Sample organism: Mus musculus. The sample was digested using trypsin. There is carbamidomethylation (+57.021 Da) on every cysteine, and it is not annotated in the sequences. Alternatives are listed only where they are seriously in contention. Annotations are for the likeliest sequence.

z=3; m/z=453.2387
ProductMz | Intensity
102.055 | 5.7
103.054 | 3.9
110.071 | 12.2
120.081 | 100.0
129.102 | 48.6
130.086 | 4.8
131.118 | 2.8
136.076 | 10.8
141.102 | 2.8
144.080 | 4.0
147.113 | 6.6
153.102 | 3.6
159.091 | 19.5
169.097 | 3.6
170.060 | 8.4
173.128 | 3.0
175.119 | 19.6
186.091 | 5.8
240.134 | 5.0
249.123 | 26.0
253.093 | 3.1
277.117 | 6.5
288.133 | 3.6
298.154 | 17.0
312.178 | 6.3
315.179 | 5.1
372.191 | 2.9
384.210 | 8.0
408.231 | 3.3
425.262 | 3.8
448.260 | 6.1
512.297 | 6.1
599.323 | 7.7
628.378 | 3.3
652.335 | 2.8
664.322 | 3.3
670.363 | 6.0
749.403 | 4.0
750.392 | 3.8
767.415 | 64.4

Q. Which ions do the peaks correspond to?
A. y1 +R (175.119), y2 +H (312.178), y3 +L (425.262), y4 +S (512.297), y5 +S (599.323), y6 +A (670.363), y7 +P (767.415), y7^2+ (384.210), y8^2+ +K (448.260), b2 +FE (277.117), y3-NH3 (408.231), y7-H2O (749.403), y7-NH3 (750.392), a2 (249.123), int. PA-CO (141.102), int. PA (169.097), int. WK (315.179), immonium E (102.055), immonium H (110.071), immonium F (120.081), immonium W (159.091)

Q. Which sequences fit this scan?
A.
1. FEWKPASSLHR: secure